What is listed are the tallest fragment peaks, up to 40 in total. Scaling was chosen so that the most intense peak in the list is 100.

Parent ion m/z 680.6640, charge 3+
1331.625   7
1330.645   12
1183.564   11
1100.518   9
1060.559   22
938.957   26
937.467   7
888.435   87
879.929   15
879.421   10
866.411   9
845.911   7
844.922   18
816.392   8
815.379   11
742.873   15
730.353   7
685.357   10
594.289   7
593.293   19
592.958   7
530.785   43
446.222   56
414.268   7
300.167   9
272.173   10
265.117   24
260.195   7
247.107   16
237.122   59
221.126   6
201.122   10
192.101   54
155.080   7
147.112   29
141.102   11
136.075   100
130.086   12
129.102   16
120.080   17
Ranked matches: {"YTSGFDELQRIHFPSDK": "99%"}
Modifications: none
Monoisotopic mass: 2038.9749 Da
Precursor mass error: -2.3 ppm
Backbone bonds with an ion: 9 of 16
Protein match: Kunitz-type protease inhibitor 1 (SPINT1, O43278)
Position in protein: 372-388
Organism: Homo sapiens
Measured neutral mass: 2038.970 Da
Order not shown by the fragments: G4-F5, E7-I11, P14-D16
Labelled peaks: Imm-F (120.080) | y1-H2O (129.102) | y1-NH3 (130.086) | Imm-Y (136.075) | y1 (147.112) | a2 (237.122) | b2-H2O (247.107) | b2 (265.117) | y4 (446.222) | y5 (593.293) | y11++ (685.357) | y6 (730.353) | y12++ (742.873) | y14++ (844.922) | y15-H2O++ (879.421) | y15-NH3++ (879.929) | y15++ (888.435) | y16++ (938.957)

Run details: Biological source: Homo sapiens. The sample: material: colorectal tissue, microdissected cells (FFPE); clinical group: adenoma. Enzyme: trypsin. How were the ions fragmented? By HCD.